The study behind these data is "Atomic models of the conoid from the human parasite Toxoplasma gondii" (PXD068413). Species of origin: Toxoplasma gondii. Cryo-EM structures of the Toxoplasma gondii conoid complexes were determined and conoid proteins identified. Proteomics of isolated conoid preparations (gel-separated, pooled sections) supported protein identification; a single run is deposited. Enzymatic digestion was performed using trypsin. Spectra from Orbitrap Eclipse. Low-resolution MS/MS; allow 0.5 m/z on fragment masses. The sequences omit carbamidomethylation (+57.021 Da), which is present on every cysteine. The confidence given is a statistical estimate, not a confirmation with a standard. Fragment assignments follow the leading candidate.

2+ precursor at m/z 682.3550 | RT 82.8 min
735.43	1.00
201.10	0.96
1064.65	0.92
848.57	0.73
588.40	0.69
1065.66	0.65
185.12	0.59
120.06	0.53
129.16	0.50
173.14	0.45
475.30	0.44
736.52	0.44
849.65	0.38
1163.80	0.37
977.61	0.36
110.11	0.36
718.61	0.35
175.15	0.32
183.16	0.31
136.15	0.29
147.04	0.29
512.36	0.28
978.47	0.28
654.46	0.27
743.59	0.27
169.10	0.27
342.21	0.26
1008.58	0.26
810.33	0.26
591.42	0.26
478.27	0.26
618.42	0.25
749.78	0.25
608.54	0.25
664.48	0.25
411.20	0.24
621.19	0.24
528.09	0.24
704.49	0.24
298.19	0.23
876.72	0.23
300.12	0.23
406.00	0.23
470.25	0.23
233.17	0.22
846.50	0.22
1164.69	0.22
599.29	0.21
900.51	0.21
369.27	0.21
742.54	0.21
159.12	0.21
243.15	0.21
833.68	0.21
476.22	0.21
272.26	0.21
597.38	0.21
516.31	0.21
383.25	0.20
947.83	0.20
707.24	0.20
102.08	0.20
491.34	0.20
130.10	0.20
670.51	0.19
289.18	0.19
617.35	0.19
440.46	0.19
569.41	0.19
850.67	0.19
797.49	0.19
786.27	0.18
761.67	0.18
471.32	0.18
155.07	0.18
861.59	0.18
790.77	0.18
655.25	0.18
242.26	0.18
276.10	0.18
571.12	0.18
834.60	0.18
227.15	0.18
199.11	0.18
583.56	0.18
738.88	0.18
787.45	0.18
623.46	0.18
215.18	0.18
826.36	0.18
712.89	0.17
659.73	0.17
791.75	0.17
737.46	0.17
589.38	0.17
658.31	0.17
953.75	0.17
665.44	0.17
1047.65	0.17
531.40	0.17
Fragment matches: 120.06: imm. F, 159.12: imm. W, 173.14: a2, 175.15: y1, 183.16: b2-18, 201.10: b2, 272.26: a3, 289.18: y2, 300.12: b3, 369.27: b4-18, 475.30: y3, 516.31: b5, 588.40: y4, 589.38: y4 13C, 735.43: y5, 736.52: y5 13C, 848.57: y6, 849.65: y6 13C, 977.61: y7, 978.47: y7 13C, 1064.65: y8, 1065.66: y8 13C, 1163.80: y9, 1164.69: y9 13C
Peptide: AEVSELFLWNR (confidence 0.99)
Chemical formula: C63H94N16O18; Share of listed intensity explained: 38%; Protein match: Uncharacterized protein (TGME49_290650, S8F073); Location: 501-511; Taxon: Toxoplasma gondii; Measured neutral mass: 1362.695 Da